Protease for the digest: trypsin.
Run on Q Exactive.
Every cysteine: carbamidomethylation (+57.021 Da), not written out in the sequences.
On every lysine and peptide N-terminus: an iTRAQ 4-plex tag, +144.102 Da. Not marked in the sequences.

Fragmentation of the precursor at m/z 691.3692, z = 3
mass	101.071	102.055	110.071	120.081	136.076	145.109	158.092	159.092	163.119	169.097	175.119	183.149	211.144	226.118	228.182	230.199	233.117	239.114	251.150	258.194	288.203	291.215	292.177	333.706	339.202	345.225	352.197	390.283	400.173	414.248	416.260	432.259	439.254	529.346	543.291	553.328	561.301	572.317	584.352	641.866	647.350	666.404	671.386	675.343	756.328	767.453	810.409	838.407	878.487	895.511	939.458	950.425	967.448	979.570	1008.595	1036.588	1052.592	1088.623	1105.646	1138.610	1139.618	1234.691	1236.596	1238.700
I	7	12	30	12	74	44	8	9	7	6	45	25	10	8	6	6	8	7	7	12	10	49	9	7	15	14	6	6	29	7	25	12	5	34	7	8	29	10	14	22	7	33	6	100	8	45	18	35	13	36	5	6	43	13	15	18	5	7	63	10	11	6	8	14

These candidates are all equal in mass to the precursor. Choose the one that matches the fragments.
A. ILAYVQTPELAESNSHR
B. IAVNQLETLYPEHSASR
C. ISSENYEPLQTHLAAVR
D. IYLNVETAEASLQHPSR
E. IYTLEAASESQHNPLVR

C
b and y ion matches: 2 for A, 2 for B, 18 for C, 2 for D and 2 for E.

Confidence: very high, 99%
Labelled peaks:
  175.119 y1
  416.260 y4
  529.346 y5
  666.404 y6
  333.706 y6^2+
  767.453 y7
  895.511 y8
  1008.595 y9
  1105.646 y10
  553.328 y10^2+
  1234.691 y11
  258.194 b1
  345.225 b2
  432.259 b3
  561.301 b4
  675.343 b5
  838.407 b6
  967.448 b7
  158.092 y1-NH3
  878.487 y8-NH3
  439.254 y8-H2O^2+
  1088.623 y10-NH3
  414.248 b3-H2O
  543.291 b4-H2O
  950.425 b7-NH3
  230.199 a1
  647.350 a5
  810.409 a6
  939.458 a7
  183.149 int. PL-CO
  211.144 int. PL
  239.114 int. TH
  251.150 int. HL
  339.202 int. PLQ
  352.197 int. THL
  101.071 immonium Q
  102.055 immonium E
  110.071 immonium H
  136.076 immonium Y
  145.109 tag ion